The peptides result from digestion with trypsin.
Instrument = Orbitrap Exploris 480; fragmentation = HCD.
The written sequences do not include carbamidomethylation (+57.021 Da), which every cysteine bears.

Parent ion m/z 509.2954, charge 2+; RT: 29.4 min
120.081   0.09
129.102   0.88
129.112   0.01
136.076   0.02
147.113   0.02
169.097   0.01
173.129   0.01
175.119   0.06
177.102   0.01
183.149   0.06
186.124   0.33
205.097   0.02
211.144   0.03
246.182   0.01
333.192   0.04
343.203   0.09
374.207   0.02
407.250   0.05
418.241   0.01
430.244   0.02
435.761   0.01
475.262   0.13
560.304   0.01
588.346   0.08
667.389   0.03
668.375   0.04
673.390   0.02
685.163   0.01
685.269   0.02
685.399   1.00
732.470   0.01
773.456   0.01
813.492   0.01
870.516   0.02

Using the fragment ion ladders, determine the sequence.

The neutral mass calculated from the precursor m/z 509.2954 and charge 2+ is 1016.576 Da.

y fragments, read from the C-terminus, starting with one water and one proton (19.018):
y1 175.119: +156.101 = R
y ion 418.241: +243.122 = a gap (could be D + K, or R + S, in either order)
y ion 475.262: +57.021 = G
y ion 588.346: +113.084 = L/I
y ion 685.399: +97.053 = P
y ion 813.492: +128.093 = K
y ion 870.516: +57.024 = G
Taking the last y ion from MH+ leaves 147.07 = F

Here is the b series, read from the N-terminus and starting from a proton (1.007):
b2 205.097: +204.090 = a gap (could be F + G, in either order)
b3 333.192: +128.095 = K
b4 430.244: +97.052 = P

So far the sequence reads FGKPLG<gap 243.122>R, with masses in place of the unread parts. Mass does not tell L from I, so L stands for either.

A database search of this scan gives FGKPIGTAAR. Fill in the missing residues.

243.122 = TAA (calculated 243.122)
The peptide's calculated mass is 1016.577 Da.

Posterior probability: 0.99
Matched peaks:
imm F: 120.081
imm R: 129.112
y1: 175.119
a2: 177.102
int(PI-CO): 183.149
int(GK): 186.124
b2: 205.097
int(PI): 211.144
b3: 333.192
y7²⁺: 343.203
y8²⁺: 407.250
y4: 418.241
b4: 430.244
y9²⁺: 435.761
y5: 475.262
y6: 588.346
y7-H2O: 667.389
y7-NH3: 668.375
y7: 685.399
y8: 813.492
y9: 870.516